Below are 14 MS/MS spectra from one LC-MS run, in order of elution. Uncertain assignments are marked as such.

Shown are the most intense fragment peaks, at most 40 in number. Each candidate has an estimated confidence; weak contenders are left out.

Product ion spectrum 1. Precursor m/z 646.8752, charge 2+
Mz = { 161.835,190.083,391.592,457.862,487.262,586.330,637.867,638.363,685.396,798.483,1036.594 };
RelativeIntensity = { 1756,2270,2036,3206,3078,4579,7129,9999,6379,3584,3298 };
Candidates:
1) QKTHIVVGTPGR: 90%
PTMs: none
Molecular formula: C56H97N19O16
Protein: ATP-dependent RNA helicase DbpA (dbpA, A0ABN3ZFV8)
Protein positions: 121-132
Species: Bacillus atrophaeus
Peak assignments: 487.262 (y5), 586.330 (y6), 685.396 (y7), 798.483 (y8), 1036.594 (y10), 637.867 (precursor-18(2+)), 638.363 (precursor-17(2+))

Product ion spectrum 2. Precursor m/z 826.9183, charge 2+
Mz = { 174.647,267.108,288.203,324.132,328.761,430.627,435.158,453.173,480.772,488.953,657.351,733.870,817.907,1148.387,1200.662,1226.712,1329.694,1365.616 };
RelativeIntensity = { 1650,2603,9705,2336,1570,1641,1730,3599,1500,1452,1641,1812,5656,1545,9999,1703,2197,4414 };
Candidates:
1) EGHEPSDKLKEDIR: 90%
PTMs: none
Molecular formula: C69H113N21O26
Protein: acetate--CoA ligase (BATR1942_12650, A0ABM5M020)
Protein positions: 507-520
Species: Bacillus atrophaeus
Peak assignments: 288.203 (y2), 1200.662 (y10), 1329.694 (y11), 733.870 (y12(2+)), 324.132 (b3), 453.173 (b4), 1365.616 (b12), 435.158 (b4-18), 817.907 (precursor-18(2+)), 267.108 (int HE)

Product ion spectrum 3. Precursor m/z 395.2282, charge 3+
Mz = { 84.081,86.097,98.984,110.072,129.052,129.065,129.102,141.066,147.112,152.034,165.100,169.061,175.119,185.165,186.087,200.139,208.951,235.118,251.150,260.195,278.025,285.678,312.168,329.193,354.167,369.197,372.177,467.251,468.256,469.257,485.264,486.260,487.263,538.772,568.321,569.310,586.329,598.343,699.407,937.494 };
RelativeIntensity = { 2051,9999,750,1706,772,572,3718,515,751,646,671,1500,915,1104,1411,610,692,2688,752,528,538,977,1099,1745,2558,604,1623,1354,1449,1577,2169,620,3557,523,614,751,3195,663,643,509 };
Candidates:
1) HPHIIVGTPGR: 99%
PTMs: none
Molecular formula: C53H86N18O13
Protein: ATP-dependent RNA helicase (BATR1942_01310, A0ABM5LTU3)
Protein positions: 122-132
Species: Bacillus atrophaeus
Peak assignments: 175.119 (y1), 329.193 (y3), 165.100 (y3(2+)), 487.263 (y5), 586.329 (y6), 699.407 (y7), 235.118 (b2), 372.177 (b3), 485.264 (b4), 598.343 (b5), 312.168 (y3-17), 469.257 (y5-18), 568.321 (y6-18), 569.310 (y6-17), 354.167 (b3-18), 467.251 (b4-18), 251.150 (int HI), 86.097 (L/I immonium), 110.072 (H immonium)

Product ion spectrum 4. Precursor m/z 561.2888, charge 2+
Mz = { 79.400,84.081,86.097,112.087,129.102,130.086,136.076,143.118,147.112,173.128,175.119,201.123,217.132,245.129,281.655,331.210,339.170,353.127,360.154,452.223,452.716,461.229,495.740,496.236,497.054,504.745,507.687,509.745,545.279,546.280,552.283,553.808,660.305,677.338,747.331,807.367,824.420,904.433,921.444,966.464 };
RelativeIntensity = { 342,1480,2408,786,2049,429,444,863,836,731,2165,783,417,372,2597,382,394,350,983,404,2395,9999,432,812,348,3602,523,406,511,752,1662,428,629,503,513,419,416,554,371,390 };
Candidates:
1) ISPFDSSGRR: 99%
PTMs: none
Molecular formula: C47H76N16O16
Protein: Peptide chain release factor 2 (prfB, A0ABM5M1M1)
Protein positions: 164-173
Species: Bacillus atrophaeus
Peak assignments: 175.119 (y1), 281.655 (y5(2+)), 677.338 (y6), 339.170 (y6(2+)), 921.444 (y8), 461.229 (y8(2+)), 504.745 (y9(2+)), 201.123 (b2), 545.279 (y5-17), 660.305 (y6-17), 807.367 (y7-17), 904.433 (y8-17), 452.223 (y8-18(2+)), 452.716 (y8-17(2+)), 495.740 (y9-18(2+)), 496.236 (y9-17(2+)), 173.128 (a2), 552.283 (precursor-18(2+)), 217.132 (int PF-28), 245.129 (int PF), 360.154 (int PFD), 86.097 (L/I immonium), 112.087 (R-17 immonium)

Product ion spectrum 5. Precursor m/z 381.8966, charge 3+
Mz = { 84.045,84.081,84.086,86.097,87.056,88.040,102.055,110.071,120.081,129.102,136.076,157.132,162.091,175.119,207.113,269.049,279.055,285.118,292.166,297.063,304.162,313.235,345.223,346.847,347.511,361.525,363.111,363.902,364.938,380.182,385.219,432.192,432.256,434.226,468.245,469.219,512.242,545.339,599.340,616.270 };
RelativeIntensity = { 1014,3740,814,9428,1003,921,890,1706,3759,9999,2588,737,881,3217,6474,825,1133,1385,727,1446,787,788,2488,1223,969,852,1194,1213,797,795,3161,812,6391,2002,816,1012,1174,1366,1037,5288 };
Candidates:
1) VKEIEISGIR: 90%
PTMs: none
Molecular formula: C50H90N14O16
Protein: Aminotransferase (BATR1942_04765, A0ABM5LVV6)
Protein positions: 9-18
Species: Bacillus atrophaeus
Peak assignments: 175.119 (y1), 345.223 (y3), 432.256 (y4), 545.339 (y5), 599.340 (b5), 84.045 (E-18 immonium), 84.081 (K-17 immonium), 86.097 (L/I immonium), 102.055 (E immonium)

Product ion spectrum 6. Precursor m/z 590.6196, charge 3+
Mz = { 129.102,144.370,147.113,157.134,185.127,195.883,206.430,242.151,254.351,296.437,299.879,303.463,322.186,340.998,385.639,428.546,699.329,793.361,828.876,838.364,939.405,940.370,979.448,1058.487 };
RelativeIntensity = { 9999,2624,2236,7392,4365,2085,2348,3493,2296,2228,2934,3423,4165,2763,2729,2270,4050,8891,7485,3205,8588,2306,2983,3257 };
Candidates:
1) LAGMTGTAKTEEEEFR: 90%
PTMs: none
Molecular formula: C74H120N20O28S
Protein: Protein translocase subunit SecA (secA, A0ABM5M1H7)
Protein positions: 367-382
Species: Bacillus atrophaeus
Peak assignments: 322.186 (y2), 838.364 (y6), 939.405 (y7), 699.329 (y12(2+)), 793.361 (y14(2+)), 828.876 (y15(2+)), 185.127 (b2), 242.151 (b3), 157.134 (a2)

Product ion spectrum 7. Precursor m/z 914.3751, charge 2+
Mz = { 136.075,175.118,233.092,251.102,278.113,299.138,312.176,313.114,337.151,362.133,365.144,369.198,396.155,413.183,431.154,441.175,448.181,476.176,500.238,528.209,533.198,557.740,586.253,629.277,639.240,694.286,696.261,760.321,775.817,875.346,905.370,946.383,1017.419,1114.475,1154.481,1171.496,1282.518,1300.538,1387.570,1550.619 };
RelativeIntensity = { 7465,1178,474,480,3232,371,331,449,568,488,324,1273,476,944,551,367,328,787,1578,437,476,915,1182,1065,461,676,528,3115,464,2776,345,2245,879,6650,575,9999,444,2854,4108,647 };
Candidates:
1) GGYYSEGPAADMEMGHR: 99%
PTMs: none
Molecular formula: C76H110N22O27S2
Protein: FMN dependent NADH:quinone oxidoreductase (azoR, A0ABM5M1B0)
Protein positions: 148-164
Species: Bacillus atrophaeus
Peak assignments: 175.118 (y1), 312.176 (y2), 369.198 (y3), 500.238 (y4), 629.277 (y5), 760.321 (y6), 875.346 (y7), 946.383 (y8), 1017.419 (y9), 1114.475 (y10), 557.740 (y10(2+)), 1171.496 (y11), 586.253 (y11(2+)), 1300.538 (y12), 1387.570 (y13), 694.286 (y13(2+)), 1550.619 (y14), 775.817 (y14(2+)), 278.113 (b3), 441.175 (b4), 528.209 (b5), 1282.518 (y12-18), 639.240 (b6-18), 696.261 (b7-18), 413.183 (a4), 905.370 (precursor-18(2+)), 233.092 (int YS-18), 251.102 (int YS), 136.075 (Y immonium)

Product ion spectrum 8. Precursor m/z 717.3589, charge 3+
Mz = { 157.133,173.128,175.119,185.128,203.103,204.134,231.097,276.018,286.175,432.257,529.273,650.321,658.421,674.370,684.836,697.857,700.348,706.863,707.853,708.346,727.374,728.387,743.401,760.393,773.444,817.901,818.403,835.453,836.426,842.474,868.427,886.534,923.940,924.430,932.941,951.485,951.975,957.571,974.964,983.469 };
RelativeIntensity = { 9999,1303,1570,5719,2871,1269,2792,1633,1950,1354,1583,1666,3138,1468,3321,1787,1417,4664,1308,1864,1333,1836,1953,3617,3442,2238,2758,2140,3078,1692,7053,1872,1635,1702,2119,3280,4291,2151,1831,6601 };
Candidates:
1) ALTETDGDM[+15.9949]DKAIDLLREK: 99%
PTMs: oxidation on M9
Molecular formula: C89H152N24O35S
Protein: Elongation factor Ts (tsf, A0ABM5LWE4)
Protein positions: 25-43
Species: Bacillus atrophaeus
Peak assignments: 432.257 (y3), 658.421 (y5), 773.444 (y6), 886.534 (y7), 957.571 (y8), 674.370 (y11(2+)), 760.393 (y13(2+)), 817.901 (y14(2+)), 868.427 (y15(2+)), 932.941 (y16(2+)), 983.469 (y17(2+)), 185.128 (b2), 286.175 (b3), 728.387 (y13-64(2+)), 836.426 (y15-64(2+)), 923.940 (y16-18(2+)), 924.430 (y16-17(2+)), 974.964 (y17-17(2+)), 157.133 (a2), 203.103 (int TE-28), 231.097 (int TE), 818.403 (y14(2+)+i)

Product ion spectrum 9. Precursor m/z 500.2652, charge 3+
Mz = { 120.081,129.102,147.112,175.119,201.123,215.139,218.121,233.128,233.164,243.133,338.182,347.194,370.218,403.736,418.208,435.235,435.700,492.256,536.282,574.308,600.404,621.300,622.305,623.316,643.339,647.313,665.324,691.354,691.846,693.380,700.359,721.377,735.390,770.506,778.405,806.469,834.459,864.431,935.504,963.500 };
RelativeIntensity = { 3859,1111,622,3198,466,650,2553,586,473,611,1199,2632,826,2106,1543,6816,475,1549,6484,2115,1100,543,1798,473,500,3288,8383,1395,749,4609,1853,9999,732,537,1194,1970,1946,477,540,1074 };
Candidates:
1) VNRFGFIETPYR: 99%
PTMs: none
Molecular formula: C70H103N19O18
Protein: DNA-directed RNA polymerase subunit beta (rpoB, A0ABM5M3Q1)
Protein positions: 537-548
Species: Bacillus atrophaeus
Peak assignments: 175.119 (y1), 338.182 (y2), 435.235 (y3), 218.121 (y3(2+)), 536.282 (y4), 665.324 (y5), 778.405 (y6), 643.339 (y10(2+)), 700.359 (y11(2+)), 370.218 (b3), 574.308 (b5), 721.377 (b6), 834.459 (b7), 963.500 (b8), 418.208 (y3-17), 647.313 (y5-18), 691.354 (y11-18(2+)), 691.846 (y11-17(2+)), 693.380 (a6), 806.469 (a7), 935.504 (a8), 215.139 (int IE-28), 243.133 (int IE), 120.081 (F immonium)

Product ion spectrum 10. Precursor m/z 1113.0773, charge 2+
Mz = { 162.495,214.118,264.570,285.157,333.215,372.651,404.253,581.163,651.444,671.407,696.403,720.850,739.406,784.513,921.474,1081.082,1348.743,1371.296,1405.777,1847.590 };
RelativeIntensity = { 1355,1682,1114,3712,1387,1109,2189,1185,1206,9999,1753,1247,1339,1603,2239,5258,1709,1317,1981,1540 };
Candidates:
1) NVAVTSTM[+15.9949]GPGIKVDASTFSVK: 90%
PTMs: oxidation on M8
Molecular formula: C96H161N25O33S
Protein: Large ribosomal subunit protein uL1 (rplA, A0ABM5M3P5)
Protein positions: 211-232
Species: Bacillus atrophaeus
Peak assignments: 333.215 (y3), 739.406 (y7), 1348.743 (y13), 1405.777 (y14), 921.474 (y18(2+)), 214.118 (b2), 285.157 (b3), 1081.082 (precursor-64(2+))

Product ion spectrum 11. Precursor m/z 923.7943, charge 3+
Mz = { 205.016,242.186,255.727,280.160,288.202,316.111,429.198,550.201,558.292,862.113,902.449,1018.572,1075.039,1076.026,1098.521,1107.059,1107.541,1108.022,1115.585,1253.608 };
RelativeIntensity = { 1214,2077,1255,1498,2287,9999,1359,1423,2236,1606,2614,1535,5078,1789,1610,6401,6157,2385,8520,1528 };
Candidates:
1) DAEIKPM[+15.9949]VNQVEFHPC[+57.0215]LTQVELR: 60%
Peak assignments: 288.202 (y2), 1115.585 (y9), 558.292 (y9(2+)), 1107.059 (y18(2+)), 316.111 (b3), 429.198 (b4), 1075.039 (y18-64(2+)), 1098.521 (y18-17(2+)), 242.186 (int IK)

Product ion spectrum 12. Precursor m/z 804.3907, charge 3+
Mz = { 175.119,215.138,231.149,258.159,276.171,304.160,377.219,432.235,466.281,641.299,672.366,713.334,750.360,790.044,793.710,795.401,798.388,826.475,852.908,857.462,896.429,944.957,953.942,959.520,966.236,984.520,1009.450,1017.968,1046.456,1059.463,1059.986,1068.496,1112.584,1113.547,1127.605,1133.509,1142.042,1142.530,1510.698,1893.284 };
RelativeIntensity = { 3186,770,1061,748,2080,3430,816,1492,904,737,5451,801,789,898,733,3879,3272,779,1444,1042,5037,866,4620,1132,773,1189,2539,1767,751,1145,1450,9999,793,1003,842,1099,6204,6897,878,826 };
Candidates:
1) KFTQDSDMDLSAEIQRLEER: 99%
PTMs: none
Molecular formula: C100H163N29O38S
Protein: Acetyl-coenzyme A carboxylase carboxyl transferase subunit alpha (accA, A0ABM5LZV7)
Protein positions: 23-42
Species: Bacillus atrophaeus
Peak assignments: 175.119 (y1), 304.160 (y2), 672.366 (y11(2+)), 795.401 (y13(2+)), 852.908 (y14(2+)), 896.429 (y15(2+)), 953.942 (y16(2+)), 1017.968 (y17(2+)), 1068.496 (y18(2+)), 276.171 (b2), 377.219 (b3), 1009.450 (y17-17(2+)), 1059.986 (y18-17(2+)), 1133.509 (y19-17(2+)), 258.159 (b2-18), 798.388 (precursor-18(3+))

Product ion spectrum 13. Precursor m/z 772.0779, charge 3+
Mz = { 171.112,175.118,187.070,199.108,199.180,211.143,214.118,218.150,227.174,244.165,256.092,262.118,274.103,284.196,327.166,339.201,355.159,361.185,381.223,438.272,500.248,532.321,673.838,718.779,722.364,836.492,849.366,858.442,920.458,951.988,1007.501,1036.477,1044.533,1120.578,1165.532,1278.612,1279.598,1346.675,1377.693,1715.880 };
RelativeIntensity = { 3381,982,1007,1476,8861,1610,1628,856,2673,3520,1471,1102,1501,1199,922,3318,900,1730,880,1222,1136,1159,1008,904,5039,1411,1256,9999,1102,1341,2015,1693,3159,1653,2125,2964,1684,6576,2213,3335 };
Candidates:
1) ILGESVPLQVLEEQNKGMMAK: 90%
PTMs: none
Molecular formula: C100H172N26O32S2
Protein: Septum site-determining protein MinD (BATR1942_11760, A0ABN3ZBF1)
Protein positions: 239-259
Species: Bacillus atrophaeus
Peak assignments: 218.150 (y2), 1036.477 (y9), 1165.532 (y10), 1278.612 (y11), 1377.693 (y12), 1715.880 (y15), 858.442 (y15(2+)), 1044.533 (y19(2+)), 227.174 (b2), 284.196 (b3), 1007.501 (y18-17(2+)), 199.180 (a2), 171.112 (int LG), 187.070 (int GE), 211.143 (int PL), 256.092 (int GES-18), 274.103 (int GES), 339.201 (int PLQ), 438.272 (int VPLQ), 500.248 (int EQNK)
Likely co-fragmented peptide: TPPELSEQMPFIR (2+, m/z 772.89): 175.118 (y1), 199.108 (b2), 532.321 (y4), 920.458 (y7), 1120.578 (y9), 1346.675 (y11)

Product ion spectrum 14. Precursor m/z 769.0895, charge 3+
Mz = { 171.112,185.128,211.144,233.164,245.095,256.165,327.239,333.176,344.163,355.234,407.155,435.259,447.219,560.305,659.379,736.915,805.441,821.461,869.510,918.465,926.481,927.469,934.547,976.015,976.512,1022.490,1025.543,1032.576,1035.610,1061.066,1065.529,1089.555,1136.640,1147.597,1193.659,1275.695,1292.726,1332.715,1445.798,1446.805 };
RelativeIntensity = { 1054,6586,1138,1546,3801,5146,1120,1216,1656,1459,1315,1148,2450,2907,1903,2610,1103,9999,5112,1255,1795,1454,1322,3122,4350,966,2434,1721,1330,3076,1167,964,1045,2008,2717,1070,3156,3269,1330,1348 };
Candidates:
1) ALAVVNEYLGKDYPLVINGEK: 99%
PTMs: none
Molecular formula: C106H169N25O32
Protein: 1-pyrroline-5-carboxylate dehydrogenase (rocA, A0ABM5M4L2)
Protein positions: 25-45
Species: Bacillus atrophaeus
Peak assignments: 333.176 (y3), 447.219 (y4), 560.305 (y5), 659.379 (y6), 869.510 (y8), 435.259 (y8(2+)), 1032.576 (y9), 1147.597 (y10), 1275.695 (y11), 1332.715 (y12), 1445.798 (y13), 926.481 (y16(2+)), 976.015 (y17(2+)), 1025.543 (y18(2+)), 1061.066 (y19(2+)), 185.128 (b2), 256.165 (b3), 355.234 (b4), 327.239 (a4), 171.112 (int AV), 211.144 (int PL), 407.155 (int NEY), 976.512 (y17(2+)+i), 1446.805 (y13+i)

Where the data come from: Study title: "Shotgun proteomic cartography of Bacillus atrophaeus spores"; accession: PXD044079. Derived from Bacillus atrophaeus ATCC 9372. The sample: strain: ATCC 9372; material: spores; extract: SDS-PAGE single band, trypsin digest. The digestion used trypsin. Spectra from Q Exactive HF.